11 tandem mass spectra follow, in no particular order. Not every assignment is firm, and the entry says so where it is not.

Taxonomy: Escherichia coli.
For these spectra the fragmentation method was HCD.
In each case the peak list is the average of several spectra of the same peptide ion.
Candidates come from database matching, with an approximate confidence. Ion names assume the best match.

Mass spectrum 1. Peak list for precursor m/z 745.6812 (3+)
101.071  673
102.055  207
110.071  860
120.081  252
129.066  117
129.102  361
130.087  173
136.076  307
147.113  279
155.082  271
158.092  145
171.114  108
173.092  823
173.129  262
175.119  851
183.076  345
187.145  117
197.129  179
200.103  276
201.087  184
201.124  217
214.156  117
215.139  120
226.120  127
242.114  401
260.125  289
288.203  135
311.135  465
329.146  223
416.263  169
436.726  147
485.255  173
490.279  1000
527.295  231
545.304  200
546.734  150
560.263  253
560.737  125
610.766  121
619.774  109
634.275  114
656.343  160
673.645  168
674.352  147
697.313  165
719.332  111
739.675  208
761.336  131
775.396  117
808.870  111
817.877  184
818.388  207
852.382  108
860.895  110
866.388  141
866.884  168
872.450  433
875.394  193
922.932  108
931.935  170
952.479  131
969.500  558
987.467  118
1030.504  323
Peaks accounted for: 175.119 = y1 | 288.203 = y2 | 416.263 = y3 | 545.304 = y4 | 674.352 = y5 | 775.396 = y6 | 872.450 = y7 | 436.726 = y7 2+ | 969.500 = y8 | 485.255 = y8 2+ | 201.087 = b2 | 329.146 = b3 | 158.092 = y1-NH3 | 527.295 = y4-H2O | 656.343 = y5-H2O | 952.479 = y8-NH3 | 183.076 = b2-H2O | 311.135 = b3-H2O | 102.055 = a1 | 173.092 = a2 | 739.675 = precursor-H2O 3+ | 101.071 = imm. Q
Putative peptide: EAQLDIQSQSQPPTEEQLR with a potassium ion in place of a proton (+37.956 Da); the site is not settled
Estimated probability: 99%
Organism: Escherichia coli

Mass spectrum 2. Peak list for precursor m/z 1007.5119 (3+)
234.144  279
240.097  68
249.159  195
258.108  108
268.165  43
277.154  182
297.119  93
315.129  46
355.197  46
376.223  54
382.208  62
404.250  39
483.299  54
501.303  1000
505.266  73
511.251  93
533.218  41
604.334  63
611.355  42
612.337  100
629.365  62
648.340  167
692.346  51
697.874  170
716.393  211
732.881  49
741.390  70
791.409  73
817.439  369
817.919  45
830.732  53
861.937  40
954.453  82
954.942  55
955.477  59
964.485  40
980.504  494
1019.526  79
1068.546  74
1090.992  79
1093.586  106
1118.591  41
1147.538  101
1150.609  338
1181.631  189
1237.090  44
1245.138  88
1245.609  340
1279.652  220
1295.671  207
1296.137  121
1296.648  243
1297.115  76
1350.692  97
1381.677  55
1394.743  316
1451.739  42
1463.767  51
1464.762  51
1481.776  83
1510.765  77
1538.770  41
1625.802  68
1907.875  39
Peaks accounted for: 234.144 = y2 | 404.250 = y4 | 501.303 = y5 | 629.365 = y6 | 716.393 = y7 | 980.504 = y9 | 1093.586 = y10 | 1150.609 = y11 | 1279.652 = y12 | 1350.692 = y13 | 1451.739 = y14 | 1538.770 = y15 | 1625.802 = y16 | 277.154 = b2 | 376.223 = b3 | 505.266 = b4 | 604.334 = b5 | 817.439 = b7 | 1068.546 = b9 | 1181.631 = b10 | 1296.648 = b11 | 611.355 = y6-H2O | 612.337 = y6-NH3 | 732.881 = b13-H2O 2+ | 249.159 = a2 | 1510.765 = precursor 2+ | 240.097 = internal AEG-H2O | 258.108 = internal AEG | 268.165 = internal PGI | 355.197 = internal PGIS
Putative peptide: YIVEVVNHNLN[+0.9840]VSSTAEGLYTSQPGISK
Estimated probability: 98%
Modifications: deamidation on N11
Formula: C133H210N34O46
Matched intensity: 62%
Organism: Escherichia coli

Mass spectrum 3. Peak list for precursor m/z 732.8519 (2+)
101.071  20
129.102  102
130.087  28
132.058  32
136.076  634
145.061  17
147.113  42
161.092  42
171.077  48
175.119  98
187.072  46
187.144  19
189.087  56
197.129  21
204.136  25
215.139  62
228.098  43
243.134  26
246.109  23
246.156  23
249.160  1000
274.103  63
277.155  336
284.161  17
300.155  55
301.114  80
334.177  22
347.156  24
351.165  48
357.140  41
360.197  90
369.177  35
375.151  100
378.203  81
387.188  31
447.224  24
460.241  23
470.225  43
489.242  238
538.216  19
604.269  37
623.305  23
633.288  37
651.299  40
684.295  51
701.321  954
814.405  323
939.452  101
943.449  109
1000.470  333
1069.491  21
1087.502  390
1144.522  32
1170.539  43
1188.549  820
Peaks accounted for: 175.119 = y1 | 246.156 = y2 | 360.197 = y3 | 489.242 = y4 | 604.269 = y5 | 701.321 = y6 | 351.165 = y6 2+ | 814.405 = y7 | 943.449 = y8 | 1000.470 = y9 | 1087.502 = y10 | 1188.549 = y11 | 277.155 = b2 | 378.203 = b3 | 651.299 = b6 | 684.295 = y6-NH3 | 1069.491 = y10-H2O | 1170.539 = y11-H2O | 447.224 = b4-H2O | 633.288 = b6-H2O | 249.160 = a2 | 623.305 = a6 | 145.061 = internal SG | 161.092 = internal TS-CO | 171.077 = internal TS-H2O | 187.072 = internal GE | 187.144 = internal IT-CO | 189.087 = internal TS | 197.129 = internal IT-H2O | 215.139 = internal IT | 228.098 = internal TSG-H2O | 243.134 = internal EL | 246.109 = internal TSG | 274.103 = internal SGE | 300.155 = internal GEL | 375.151 = internal TSGE | 387.188 = internal SGEL | 136.076 = imm. Y
Putative peptide: YITSGELPDENAR
Estimated probability: 99%
Modifications: none
Formula: C62H97N17O24
Matched intensity: 90%
Organism: Escherichia coli

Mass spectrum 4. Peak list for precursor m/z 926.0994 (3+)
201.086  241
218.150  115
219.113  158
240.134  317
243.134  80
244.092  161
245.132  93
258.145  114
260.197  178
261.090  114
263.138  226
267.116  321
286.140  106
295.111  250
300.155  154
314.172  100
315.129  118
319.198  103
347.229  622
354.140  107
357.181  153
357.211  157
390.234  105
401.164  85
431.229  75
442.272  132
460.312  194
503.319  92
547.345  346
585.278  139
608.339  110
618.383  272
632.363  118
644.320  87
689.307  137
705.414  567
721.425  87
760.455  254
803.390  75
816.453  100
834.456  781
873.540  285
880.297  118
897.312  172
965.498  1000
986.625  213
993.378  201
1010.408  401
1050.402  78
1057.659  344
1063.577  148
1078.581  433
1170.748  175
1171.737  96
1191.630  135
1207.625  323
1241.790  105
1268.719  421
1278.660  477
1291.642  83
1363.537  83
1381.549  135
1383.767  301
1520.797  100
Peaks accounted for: 260.197 = y2 | 347.229 = y3 | 460.312 = y4 | 547.345 = y5 | 618.383 = y6 | 705.414 = y7 | 834.456 = y8 | 965.498 = y9 | 1078.581 = y10 | 1207.625 = y11 | 1278.660 = y12 | 295.111 = b2 | 1010.408 = b8 | 816.453 = y8-H2O | 880.297 = b7-NH3 | 993.378 = b8-NH3 | 1050.402 = b9-NH3 | 1381.549 = b13-H2O | 267.116 = a2 | 201.086 = internal AE | 240.134 = internal IGS-H2O | 243.134 = internal EL | 244.092 = internal DQ | 245.132 = internal LM | 258.145 = internal IGS | 261.090 = internal ME | 300.155 = internal VAE | 314.172 = internal AEL
Putative peptide: YMMDQNNIGSGSTVAELMESASISLK
Estimated probability: 99%
Modifications: none
Formula: C115H190N30O43S3
Matched intensity: 60%
Organism: Escherichia coli

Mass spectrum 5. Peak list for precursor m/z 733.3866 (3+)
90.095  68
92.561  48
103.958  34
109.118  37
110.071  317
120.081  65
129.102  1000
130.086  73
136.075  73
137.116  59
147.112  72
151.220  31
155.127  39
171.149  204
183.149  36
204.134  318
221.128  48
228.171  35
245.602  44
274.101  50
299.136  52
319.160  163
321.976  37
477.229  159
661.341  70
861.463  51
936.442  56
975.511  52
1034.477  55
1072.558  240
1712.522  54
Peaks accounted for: 147.112 = y1 | 204.134 = y2 | 319.160 = y3 | 477.229 = y5 | 661.341 = y7 | 861.463 = y9 | 975.511 = y10 | 1072.558 = y11 | 129.102 = y1-H2O | 130.086 = y1-NH3 | 171.149 = a2 | 228.171 = internal VK | 274.101 = internal SAD | 299.136 = internal PNS | 110.071 = imm. H | 120.081 = imm. F
Putative peptide: VVKTFDTPTHPNSLALSADGK
Estimated probability: 90%
Modifications: none
Formula: C97H156N26O32
Matched intensity: 80%
Organism: Escherichia coli

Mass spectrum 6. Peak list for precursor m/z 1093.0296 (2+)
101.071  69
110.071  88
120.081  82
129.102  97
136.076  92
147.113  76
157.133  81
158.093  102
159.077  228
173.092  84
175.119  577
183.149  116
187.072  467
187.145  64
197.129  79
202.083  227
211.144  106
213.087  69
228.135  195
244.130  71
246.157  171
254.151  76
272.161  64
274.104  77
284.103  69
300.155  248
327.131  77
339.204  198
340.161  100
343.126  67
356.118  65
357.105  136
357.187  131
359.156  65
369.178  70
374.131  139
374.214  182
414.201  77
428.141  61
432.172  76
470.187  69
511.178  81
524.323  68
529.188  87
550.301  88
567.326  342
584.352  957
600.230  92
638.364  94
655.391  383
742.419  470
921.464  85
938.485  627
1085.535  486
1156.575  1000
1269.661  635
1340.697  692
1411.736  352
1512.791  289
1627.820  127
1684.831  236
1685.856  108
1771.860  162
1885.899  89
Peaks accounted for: 175.119 = y1 | 246.157 = y2 | 374.214 = y3 | 584.352 = y5 | 655.391 = y6 | 1085.535 = y9 | 1156.575 = y10 | 1269.661 = y11 | 1340.697 = y12 | 1411.736 = y13 | 1512.791 = y14 | 1627.820 = y15 | 1684.831 = y16 | 1771.860 = y17 | 1885.899 = y18 | 187.072 = b2 | 300.155 = b3 | 414.201 = b4 | 158.093 = y1-NH3 | 357.187 = y3-NH3 | 567.326 = y5-NH3 | 638.364 = y6-NH3 | 938.485 = y8-H2O | 159.077 = a2 | 272.161 = a3 | 173.092 = internal TA | 183.149 = internal PI-CO | 202.083 = internal NS | 211.144 = internal PI | 228.135 = internal LN | 244.130 = internal TAA | 274.104 = internal GDT | 339.204 = internal PIQ | 359.156 = internal DTAA | 374.131 = internal NSGD | 101.071 = imm. Q | 1685.856 = y16 isotope
Putative peptide: DALNSGDTAALAEWS[+27.9949]APIQAR
Estimated probability: 99%
Modifications: formylation on S15
Formula: C93H145N27O34
Matched intensity: 80%
Organism: Escherichia coli

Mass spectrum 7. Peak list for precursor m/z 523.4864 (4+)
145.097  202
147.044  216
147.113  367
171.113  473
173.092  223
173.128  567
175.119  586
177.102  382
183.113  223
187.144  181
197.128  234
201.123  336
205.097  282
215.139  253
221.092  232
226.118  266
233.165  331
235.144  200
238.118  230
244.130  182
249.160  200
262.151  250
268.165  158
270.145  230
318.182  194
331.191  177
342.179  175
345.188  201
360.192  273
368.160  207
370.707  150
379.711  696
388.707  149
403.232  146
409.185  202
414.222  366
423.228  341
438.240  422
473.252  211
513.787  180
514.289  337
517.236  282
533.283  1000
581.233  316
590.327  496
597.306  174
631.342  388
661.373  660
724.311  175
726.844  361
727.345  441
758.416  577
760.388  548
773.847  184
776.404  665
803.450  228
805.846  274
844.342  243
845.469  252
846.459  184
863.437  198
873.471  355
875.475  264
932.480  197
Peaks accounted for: 175.119 = y1 | 262.151 = y2 | 409.185 = y3 | 205.097 = y3 2+ | 581.233 = y5 | 724.311 = y13 2+ | 805.846 = y14 2+ | 221.092 = b2 | 368.160 = b3 | 345.188 = y3-CH4SO | 517.236 = y5-CH4SO | 773.847 = y14-CH4SO 2+
Putative peptide: YGFIYVNKHDDGTGDM[+15.9949]SR
Estimated probability: 90%
Modifications: oxidation on M16
Formula: C90H131N25O31S
Matched intensity: 16%
Organism: Escherichia coli

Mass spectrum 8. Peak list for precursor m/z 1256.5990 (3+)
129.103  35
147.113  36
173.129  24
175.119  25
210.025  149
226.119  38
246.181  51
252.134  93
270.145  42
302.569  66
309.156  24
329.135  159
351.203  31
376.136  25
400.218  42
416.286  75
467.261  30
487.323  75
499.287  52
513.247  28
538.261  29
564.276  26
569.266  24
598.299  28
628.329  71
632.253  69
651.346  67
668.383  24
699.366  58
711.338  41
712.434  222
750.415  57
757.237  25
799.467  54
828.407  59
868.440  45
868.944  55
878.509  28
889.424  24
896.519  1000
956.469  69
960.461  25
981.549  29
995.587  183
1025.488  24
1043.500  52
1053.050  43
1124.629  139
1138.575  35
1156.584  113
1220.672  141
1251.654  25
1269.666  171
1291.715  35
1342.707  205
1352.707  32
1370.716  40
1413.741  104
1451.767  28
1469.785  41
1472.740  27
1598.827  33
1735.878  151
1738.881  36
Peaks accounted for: 175.119 = y1 | 668.383 = y6 | 981.549 = y9 | 1220.672 = y12 | 1291.715 = y13 | 1735.878 = y17 | 868.440 = y17 2+ | 651.346 = y6-NH3 | 868.944 = y17 2+ isotope
Putative peptide: YAAPM[+15.9949]M[+15.9949]QQPAQSN[+0.9840]AAAPATVPSMEAPAAAEISGHIVR
Estimated probability: 45%

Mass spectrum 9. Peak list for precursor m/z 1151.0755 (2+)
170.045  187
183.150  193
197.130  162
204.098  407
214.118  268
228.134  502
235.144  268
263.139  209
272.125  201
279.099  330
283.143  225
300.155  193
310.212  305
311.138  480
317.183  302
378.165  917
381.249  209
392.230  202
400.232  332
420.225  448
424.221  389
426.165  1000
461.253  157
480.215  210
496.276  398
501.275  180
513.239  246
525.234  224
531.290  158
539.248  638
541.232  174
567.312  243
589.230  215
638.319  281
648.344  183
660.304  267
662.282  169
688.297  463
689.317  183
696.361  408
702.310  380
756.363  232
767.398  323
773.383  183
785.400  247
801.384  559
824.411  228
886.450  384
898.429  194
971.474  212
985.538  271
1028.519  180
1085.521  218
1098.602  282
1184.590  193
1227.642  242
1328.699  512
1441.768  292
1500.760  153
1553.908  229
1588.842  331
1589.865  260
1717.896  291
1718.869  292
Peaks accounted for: 204.098 = y2 | 317.183 = y3 | 1500.760 = y16 | 263.139 = b2 | 378.165 = b3 | 541.232 = b4 | 688.297 = b5 | 801.384 = b6 | 898.429 = b7 | 300.155 = y3-NH3 | 235.144 = a2 | 513.239 = a4 | 660.304 = a5 | 773.383 = a6
Putative peptide: YVDYFLPIVADAEAGFGGVLNA
Estimated probability: 90%
Modifications: none
Formula: C109H157N23O32
Matched intensity: 24%
Organism: Escherichia coli

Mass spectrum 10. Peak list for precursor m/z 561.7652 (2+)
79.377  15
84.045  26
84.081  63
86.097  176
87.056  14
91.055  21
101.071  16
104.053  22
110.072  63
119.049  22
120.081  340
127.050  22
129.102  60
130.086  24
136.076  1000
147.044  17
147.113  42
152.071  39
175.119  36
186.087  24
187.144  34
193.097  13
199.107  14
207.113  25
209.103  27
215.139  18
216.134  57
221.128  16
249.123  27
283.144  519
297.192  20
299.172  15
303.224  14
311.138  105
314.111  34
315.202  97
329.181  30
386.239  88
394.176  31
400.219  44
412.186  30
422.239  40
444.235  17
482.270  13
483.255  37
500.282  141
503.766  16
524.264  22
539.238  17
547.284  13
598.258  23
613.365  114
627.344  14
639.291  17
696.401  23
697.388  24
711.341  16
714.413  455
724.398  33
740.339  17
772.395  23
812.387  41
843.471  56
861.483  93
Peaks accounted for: 147.113 = y1 | 314.111 = y2 | 598.258 = y5 | 711.341 = y6 | 812.387 = y7 | 311.138 = b2 | 412.186 = b3 | 129.102 = y1-H2O | 130.086 = y1-NH3 | 216.134 = y2-H3PO4 | 315.202 = y3-H3PO4 | 386.239 = y4-H3PO4 | 500.282 = y5-H3PO4 | 613.365 = y6-H3PO4 | 714.413 = y7-H3PO4 | 861.483 = y8-H3PO4 | 394.176 = b3-H2O | 283.144 = a2 | 186.087 = internal NA | 187.144 = internal TL-CO | 215.139 = internal TL | 221.128 = internal FT-CO | 249.123 = internal FT | 299.172 = internal LNA | 329.181 = internal TLN | 400.219 = internal TLNA | 84.081 = imm. K-NH3 | 86.097 = imm. L/I | 87.056 = imm. N | 120.081 = imm. F | 136.076 = imm. Y
Putative peptide: YFTLNAVS[+79.9663]K
Estimated probability: 99%
Modifications: phosphorylation on S8
Formula: C49H76N11O17P
Matched intensity: 83%
Organism: Escherichia coli

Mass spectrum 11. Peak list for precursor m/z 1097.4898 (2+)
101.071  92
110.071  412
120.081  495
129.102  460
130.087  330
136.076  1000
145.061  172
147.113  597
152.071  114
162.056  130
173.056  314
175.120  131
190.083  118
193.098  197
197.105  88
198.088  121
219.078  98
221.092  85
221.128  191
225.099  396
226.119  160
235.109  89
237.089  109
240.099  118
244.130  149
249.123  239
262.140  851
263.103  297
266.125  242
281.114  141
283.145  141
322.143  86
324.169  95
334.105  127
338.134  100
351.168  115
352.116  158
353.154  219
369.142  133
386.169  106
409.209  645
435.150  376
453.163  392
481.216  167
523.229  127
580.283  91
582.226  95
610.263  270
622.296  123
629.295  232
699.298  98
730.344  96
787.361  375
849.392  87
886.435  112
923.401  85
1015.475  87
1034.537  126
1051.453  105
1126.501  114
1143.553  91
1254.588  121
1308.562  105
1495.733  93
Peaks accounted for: 147.113 = y1 | 262.140 = y2 | 409.209 = y3 | 629.295 = y5 | 730.344 = y6 | 787.361 = y7 | 886.435 = y8 | 1015.475 = y9 | 1143.553 = y10 | 173.056 = b2 | 352.116 = b3 | 453.163 = b4 | 699.298 = b6 | 923.401 = b8 | 1051.453 = b9 | 1308.562 = b11 | 129.102 = y1-H2O | 130.087 = y1-NH3 | 244.130 = y2-H2O | 1126.501 = y10-NH3 | 334.105 = b3-H2O | 435.150 = b4-H2O | 582.226 = b5-H2O | 145.061 = a2 | 193.098 = internal GY-CO | 197.105 = internal SH-CO | 221.092 = internal GY | 221.128 = internal TF-CO | 225.099 = internal SH | 235.109 = internal FD-CO | 237.089 = internal GY[+15.9949] | 249.123 = internal TF | 263.103 = internal FD | 266.125 = internal HQ | 281.114 = internal Y[+15.9949]T | 322.143 = internal TGY | 324.169 = internal VSH | 338.134 = internal GY[+15.9949]T | 353.154 = internal SHQ | 386.169 = internal QQE | 481.216 = internal SHQQ | 523.229 = internal HQQE | 101.071 = imm. Q | 110.071 = imm. H | 120.081 = imm. F | 136.076 = imm. Y
Putative peptide: DGY[+15.9949]TFVSHQQEVGTGYFDK
Estimated probability: 99%
Modifications: oxidation on Y3
Formula: C98H136N24O34
Matched intensity: 83%
Organism: Escherichia coli